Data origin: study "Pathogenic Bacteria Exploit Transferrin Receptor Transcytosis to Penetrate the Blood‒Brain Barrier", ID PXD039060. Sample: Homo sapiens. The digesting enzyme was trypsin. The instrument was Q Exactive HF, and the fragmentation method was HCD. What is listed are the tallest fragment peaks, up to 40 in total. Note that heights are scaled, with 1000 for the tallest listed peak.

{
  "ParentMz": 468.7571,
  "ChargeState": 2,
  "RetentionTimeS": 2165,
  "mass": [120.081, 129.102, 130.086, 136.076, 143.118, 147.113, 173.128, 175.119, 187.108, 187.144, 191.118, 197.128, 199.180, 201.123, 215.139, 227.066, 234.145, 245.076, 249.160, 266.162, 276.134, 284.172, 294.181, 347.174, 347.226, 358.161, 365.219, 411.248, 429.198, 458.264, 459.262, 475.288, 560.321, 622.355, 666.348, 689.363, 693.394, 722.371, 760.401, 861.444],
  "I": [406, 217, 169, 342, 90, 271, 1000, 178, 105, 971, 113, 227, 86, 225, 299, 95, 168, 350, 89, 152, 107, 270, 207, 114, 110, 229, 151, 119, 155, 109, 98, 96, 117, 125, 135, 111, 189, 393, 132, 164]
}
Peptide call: LTVEEAFK
ID confidence: very weak, 30%
Other contenders: TIDELAFK - very weak, 30%
More than one peptide fits the precursor and some of the fragments.
Peak assignments for the first candidate: y1 = 147.11 | y2 = 294.18 | y3 = 365.22 | y6 = 722.37 | b2 = 215.14 | y1-H2O = 129.10 | y1-NH3 = 130.09 | b2-H2O = 197.13 | a2 = 187.14 | int(VEE) = 358.16 | int(VEEA) = 429.20 | imm(F) = 120.08
Likely co-fragmented peptide: SLEDVTAEYIHK/3 at m/z 468.91, with b2 = 201.12 | y2 = 284.17 | y4 = 560.32 | y5 = 689.36 | y6 = 760.40 | y7 = 861.44